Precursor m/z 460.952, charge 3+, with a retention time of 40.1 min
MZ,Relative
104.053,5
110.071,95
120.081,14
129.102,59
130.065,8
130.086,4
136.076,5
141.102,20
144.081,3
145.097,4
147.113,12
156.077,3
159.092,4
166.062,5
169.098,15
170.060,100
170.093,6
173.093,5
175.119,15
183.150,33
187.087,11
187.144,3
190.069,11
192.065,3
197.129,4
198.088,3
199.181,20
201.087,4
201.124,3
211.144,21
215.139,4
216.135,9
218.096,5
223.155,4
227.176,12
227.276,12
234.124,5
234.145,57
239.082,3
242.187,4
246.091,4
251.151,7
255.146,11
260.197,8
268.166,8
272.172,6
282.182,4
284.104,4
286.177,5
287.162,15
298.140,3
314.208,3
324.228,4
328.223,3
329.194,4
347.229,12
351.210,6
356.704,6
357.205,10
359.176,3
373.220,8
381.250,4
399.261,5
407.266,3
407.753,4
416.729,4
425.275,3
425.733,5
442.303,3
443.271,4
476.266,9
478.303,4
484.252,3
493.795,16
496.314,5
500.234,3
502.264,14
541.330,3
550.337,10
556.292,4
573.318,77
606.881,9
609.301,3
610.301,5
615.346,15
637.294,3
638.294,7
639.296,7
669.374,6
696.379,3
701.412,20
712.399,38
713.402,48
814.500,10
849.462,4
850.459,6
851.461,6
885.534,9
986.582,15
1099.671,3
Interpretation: APLLTAIKPGMIR
How sure: 99%
PTMs: none
Formula: C63H113N17O15S
Theoretical neutral mass: 1379.8323 Da
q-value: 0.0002
Neutral mass: 1379.834 Da
Peptide ends: one end was not made by the enzyme
Fragment ions:
573.318 → y5
141.102 → a2
701.412 → y6
493.795 → y9^2+
287.162 → y5^2+
175.119 → y1
986.582 → y9
169.098 → b2
814.500 → y7
550.337 → y10^2+
476.266 → y4
885.534 → y8
606.881 → y11^2+
268.166 → LTA-18 internal
351.210 → y6^2+
104.053 → imm M
399.261 → LLTA internal
286.177 → LTA internal
496.314 → b5
324.228 → PLL internal
443.271 → y8^2+
282.182 → b3
556.292 → y5-17
478.303 → b5-18
407.753 → y7^2+
1099.671 → y10
541.330 → y10-18^2+
328.223 → LLT internal
425.275 → PLLT internal

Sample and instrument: Digestion: trypsin. Fragmentation used: HCD.